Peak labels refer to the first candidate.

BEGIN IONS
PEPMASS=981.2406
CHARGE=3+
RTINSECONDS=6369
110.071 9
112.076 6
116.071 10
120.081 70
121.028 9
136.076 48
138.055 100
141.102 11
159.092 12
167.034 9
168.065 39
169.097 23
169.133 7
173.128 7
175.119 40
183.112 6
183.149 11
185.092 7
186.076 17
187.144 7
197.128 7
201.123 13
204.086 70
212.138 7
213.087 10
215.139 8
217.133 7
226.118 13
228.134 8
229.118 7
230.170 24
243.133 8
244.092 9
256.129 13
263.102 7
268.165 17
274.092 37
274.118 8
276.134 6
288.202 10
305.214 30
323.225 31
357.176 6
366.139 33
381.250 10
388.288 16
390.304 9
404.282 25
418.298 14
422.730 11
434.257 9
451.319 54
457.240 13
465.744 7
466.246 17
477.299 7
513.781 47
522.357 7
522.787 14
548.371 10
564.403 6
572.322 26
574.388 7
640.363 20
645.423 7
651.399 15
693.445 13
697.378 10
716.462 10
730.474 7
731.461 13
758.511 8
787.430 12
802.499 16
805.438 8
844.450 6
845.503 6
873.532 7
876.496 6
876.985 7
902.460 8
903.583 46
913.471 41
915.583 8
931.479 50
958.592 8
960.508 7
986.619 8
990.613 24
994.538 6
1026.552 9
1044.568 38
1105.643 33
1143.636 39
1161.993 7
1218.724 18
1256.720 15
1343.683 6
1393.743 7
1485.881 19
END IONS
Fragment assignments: 120.081 = imm(F) | 931.479 = b6 | 136.076 = imm(Y) | 903.583 = y5 | 913.471 = b6-18 | 1143.636 = b8 | 1044.568 = b7 | 1105.643 = y7 | 305.214 = tag ion | 990.613 = y6 | 640.363 = b3 | 1485.881 = y11 | 1218.724 = y8 | 268.165 = PAV internal | 1256.720 = b9 | 256.129 = SPA internal | 693.445 = y3 | 787.430 = b4 | 381.250 = PAVI internal | 1026.552 = b7-18 | 243.133 = y2-18 | 730.474 = SPLK(tmtpro) internal | 477.299 = b2 | 844.450 = b5
Best hit: (tmtpro)-ATYFGSIVLLSPAVIDSPLK(tmtpro)LE, confident
Formula: C126[13C]14H227N25[15N]4O38
Precursor error: -2.5 ppm
Explained intensity: 35%
Cleavages seen: 14 of 21
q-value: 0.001
Protein's organism: Homo sapiens
Cleavage: one end was not made by the enzyme

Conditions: Source organism: Homo sapiens. Protease used: trypsin. Instrument and fragmentation method: Orbitrap Exploris 480, HCD.